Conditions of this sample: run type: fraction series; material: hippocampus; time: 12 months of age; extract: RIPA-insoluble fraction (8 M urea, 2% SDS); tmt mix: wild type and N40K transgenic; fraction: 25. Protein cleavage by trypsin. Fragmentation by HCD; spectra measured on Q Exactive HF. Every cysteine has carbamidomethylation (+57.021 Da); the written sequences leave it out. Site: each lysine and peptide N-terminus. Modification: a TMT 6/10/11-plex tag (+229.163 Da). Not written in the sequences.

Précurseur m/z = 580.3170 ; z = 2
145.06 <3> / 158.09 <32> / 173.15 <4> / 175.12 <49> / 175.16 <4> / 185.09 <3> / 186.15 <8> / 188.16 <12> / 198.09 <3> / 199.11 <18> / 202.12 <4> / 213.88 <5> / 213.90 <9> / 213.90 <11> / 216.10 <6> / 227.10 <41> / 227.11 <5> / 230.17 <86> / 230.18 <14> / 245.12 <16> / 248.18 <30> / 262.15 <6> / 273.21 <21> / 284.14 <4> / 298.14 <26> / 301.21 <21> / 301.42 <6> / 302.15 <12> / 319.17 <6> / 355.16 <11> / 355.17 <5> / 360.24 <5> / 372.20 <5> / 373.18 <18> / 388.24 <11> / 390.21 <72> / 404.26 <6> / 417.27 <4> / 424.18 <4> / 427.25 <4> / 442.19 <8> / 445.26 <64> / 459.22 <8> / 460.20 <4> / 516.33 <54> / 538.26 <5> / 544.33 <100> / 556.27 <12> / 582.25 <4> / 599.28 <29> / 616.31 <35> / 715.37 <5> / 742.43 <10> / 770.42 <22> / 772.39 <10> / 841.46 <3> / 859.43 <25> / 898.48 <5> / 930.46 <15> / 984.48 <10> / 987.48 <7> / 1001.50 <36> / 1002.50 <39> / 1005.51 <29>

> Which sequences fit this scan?
ASGVPEAGSR - 0.99

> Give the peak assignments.
145.06 SG internal, 158.09 y1-NH3, 175.12 y1, 198.09 AGS-H2O internal, 199.11 PE-CO internal, 216.10 AGS internal, 227.10 PE internal, 230.17 intact tag, 245.12 y2-NH3, 262.15 y2, 273.21 a1, 298.14 PEA internal, 301.21 b1, 302.15 y3-NH3, 319.17 y3, 355.16 PEAG internal, 360.24 a2, 372.20 y4-H2O, 373.18 y4-NH3, 388.24 b2, 390.21 y4, 417.27 a3, 427.25 b3-H2O, 442.19 PEAGS internal, 445.26 b3, 516.33 a4, 544.33 b4, 599.28 y6-NH3, 616.31 y6, 715.37 y7, 742.43 a6, 770.42 b6, 772.39 y8, 841.46 b7, 859.43 y9, 898.48 b8

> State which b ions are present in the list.
b1, b2, b3, b4, b6, b7 and b8.

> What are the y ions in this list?
y1, y2, y3, y4, y6, y7, y8 and y9.

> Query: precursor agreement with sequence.
The expected m/z is 580.3171, making the error -0.1 ppm.